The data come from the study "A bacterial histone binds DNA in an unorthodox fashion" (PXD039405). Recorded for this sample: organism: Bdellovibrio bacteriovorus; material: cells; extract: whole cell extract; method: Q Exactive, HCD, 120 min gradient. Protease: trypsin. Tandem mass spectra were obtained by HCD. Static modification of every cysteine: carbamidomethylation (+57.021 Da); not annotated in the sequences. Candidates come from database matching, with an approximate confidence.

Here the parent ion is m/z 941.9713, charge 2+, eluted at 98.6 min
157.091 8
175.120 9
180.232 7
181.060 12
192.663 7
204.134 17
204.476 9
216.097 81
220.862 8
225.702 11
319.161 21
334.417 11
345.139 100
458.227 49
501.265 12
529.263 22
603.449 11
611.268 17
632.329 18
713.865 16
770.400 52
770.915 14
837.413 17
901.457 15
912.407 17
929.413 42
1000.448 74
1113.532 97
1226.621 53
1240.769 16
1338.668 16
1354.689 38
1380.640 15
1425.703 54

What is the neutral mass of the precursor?
1881.928 Da, i.e. (m/z − 1.00728) × 2.

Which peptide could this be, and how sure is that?
SQELAQIIACHEALDGK
Certainty: 0.99
Lower-ranked matches: none close

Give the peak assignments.
ion	m/z
y2	204.134
y3	319.161
y6	632.329
y8	929.413
y9	1000.448
y10	1113.532
y11	1226.621
y12	1354.689
y13	1425.703
b2	216.097
b3	345.139
b4	458.227
b5	529.263
b7	770.400
b12	1380.640
a5	501.265

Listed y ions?
y2, y3, y6, y8, y9, y10, y11, y12 and y13.

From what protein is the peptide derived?
Uncharacterized protein (Bd2383, Q6MKK5, Bdellovibrio bacteriovorus), residues 31 to 47.

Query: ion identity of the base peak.
m/z 345.139 is assigned as b3, that is, the first 3 residues (SQE), charge 1+.